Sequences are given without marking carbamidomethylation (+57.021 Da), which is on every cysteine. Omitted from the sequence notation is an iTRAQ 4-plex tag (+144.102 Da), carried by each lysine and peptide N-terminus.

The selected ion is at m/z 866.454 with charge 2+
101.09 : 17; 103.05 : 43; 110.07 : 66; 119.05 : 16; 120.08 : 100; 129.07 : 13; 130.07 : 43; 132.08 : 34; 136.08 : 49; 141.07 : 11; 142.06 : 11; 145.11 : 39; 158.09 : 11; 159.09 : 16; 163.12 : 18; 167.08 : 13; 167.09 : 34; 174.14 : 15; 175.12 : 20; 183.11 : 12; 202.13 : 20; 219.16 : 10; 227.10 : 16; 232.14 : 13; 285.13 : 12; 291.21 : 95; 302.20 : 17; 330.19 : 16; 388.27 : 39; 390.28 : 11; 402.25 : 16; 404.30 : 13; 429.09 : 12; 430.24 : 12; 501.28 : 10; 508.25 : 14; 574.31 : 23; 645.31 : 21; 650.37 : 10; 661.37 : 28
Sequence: GQPFWLTLHFEGR (prob. 99%)
Mods: only the fixed ones; Monoisotopic mass: 1730.9015 Da; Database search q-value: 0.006; Protein's organism: Homo sapiens; Measured neutral mass: 1730.893 Da; Order taken from the database: P3-F4, W5-L8, F10-E11
Fragment assignments: 175.12 -> y1 | 232.14 -> y2 | 508.25 -> y4 | 645.31 -> y5 | 202.13 -> b1 | 330.19 -> b2 | 574.31 -> b4 | 158.09 -> y1-NH3 | 174.14 -> a1 | 302.20 -> a2 | 110.07 -> imm(H) | 120.08 -> imm(F) | 159.09 -> imm(W) | 145.11 -> intact tag

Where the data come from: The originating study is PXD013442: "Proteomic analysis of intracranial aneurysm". This one is from Homo sapiens. Proteins were digested with trypsin. Fragmentation by HCD; spectra measured on LTQ Orbitrap.